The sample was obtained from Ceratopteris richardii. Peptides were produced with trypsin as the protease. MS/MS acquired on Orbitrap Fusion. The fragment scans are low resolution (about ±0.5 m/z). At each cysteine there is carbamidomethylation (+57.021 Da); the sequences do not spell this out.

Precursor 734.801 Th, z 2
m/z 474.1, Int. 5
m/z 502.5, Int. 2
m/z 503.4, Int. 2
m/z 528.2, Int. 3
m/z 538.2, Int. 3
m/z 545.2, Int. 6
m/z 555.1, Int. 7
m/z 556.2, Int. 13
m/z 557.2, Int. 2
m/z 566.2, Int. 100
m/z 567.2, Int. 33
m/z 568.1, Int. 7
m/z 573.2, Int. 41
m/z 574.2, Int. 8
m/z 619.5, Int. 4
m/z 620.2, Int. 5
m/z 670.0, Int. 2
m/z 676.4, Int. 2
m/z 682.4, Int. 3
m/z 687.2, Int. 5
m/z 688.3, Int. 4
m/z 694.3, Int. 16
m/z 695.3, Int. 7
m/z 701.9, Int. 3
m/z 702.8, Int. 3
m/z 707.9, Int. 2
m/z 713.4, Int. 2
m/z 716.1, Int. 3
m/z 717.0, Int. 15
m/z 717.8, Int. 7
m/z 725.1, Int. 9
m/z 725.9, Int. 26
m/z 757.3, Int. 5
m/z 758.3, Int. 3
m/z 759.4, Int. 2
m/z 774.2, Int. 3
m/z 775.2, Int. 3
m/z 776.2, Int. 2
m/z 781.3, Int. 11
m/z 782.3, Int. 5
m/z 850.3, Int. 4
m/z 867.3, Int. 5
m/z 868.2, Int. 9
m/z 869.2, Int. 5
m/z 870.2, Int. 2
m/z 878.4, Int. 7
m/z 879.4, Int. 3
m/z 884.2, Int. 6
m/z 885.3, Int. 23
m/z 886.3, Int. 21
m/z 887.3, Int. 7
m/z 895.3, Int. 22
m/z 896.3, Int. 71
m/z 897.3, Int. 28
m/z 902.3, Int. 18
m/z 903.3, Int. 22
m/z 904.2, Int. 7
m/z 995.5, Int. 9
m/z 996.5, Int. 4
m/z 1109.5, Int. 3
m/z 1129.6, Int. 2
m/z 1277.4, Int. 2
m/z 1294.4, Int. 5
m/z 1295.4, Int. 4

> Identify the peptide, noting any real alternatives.
DDENVNSEPFM[Oxidation]R
Estimated probability: 0.99

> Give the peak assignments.
566.2 [y4] | 896.3 [y7] | 995.5 [y8] | 1109.5 [y9] | 474.1 [b4] | 573.2 [b5] | 687.2 [b6] | 774.2 [b7] | 903.3 [b8] | 1294.4 [b11] | 878.4 [y7-H2O] | 555.1 [b5-H2O] | 556.2 [b5-NH3] | 757.3 [b7-NH3] | 885.3 [b8-H2O] | 1277.4 [b11-NH3] | 545.2 [a5] | 725.9 [p-H2O++] | 557.2 [b5-NH3 M+1] | 567.2 [y4 M+1] | 574.2 [b5 M+1] | 897.3 [y7 M+1] | 904.2 [b8 M+1] | 996.5 [y8 M+1] | 1295.4 [b11 M+1]